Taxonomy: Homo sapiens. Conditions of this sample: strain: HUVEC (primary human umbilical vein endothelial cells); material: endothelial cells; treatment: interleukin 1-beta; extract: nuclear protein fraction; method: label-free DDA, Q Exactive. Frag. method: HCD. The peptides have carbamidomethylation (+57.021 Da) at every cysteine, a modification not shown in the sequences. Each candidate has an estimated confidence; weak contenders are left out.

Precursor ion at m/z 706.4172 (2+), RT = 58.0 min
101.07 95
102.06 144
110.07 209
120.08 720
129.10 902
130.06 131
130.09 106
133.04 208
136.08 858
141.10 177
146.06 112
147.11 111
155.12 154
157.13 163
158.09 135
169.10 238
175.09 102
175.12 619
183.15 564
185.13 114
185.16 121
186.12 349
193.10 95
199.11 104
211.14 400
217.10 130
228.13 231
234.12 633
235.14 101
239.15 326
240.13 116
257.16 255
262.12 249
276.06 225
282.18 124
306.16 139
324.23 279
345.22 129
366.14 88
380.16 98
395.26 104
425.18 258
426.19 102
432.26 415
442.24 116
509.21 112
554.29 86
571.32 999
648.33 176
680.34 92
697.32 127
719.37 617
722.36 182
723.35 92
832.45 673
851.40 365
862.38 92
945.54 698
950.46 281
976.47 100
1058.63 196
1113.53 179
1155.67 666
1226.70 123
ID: GKAPILIATDVASR [0.99]
Modifications: none | Precursor error: +0.3 ppm | Matched intensity: 36% | Bond coverage: 9 of 13 | Neutral mass: 1410.820 Da | Order not shown by the fragments: G1-K2, T9-D10, V11-S13
Peak assignments: y9 (945.54) | y8 (832.45) | y11 (1155.67) | y1 (175.12) | y7 (719.37) | y4 (432.26) | b2 (186.12) | b3-H2O (239.15) | int(PIL) (324.23) | b3 (257.16) | b2-NH3 (169.10) | y10 (1058.63) | y6 (648.33) | y1-NH3 (158.09) | int(API) (282.18) | y12 (1226.70) | b3-NH3 (240.13) | int(APIL) (395.26)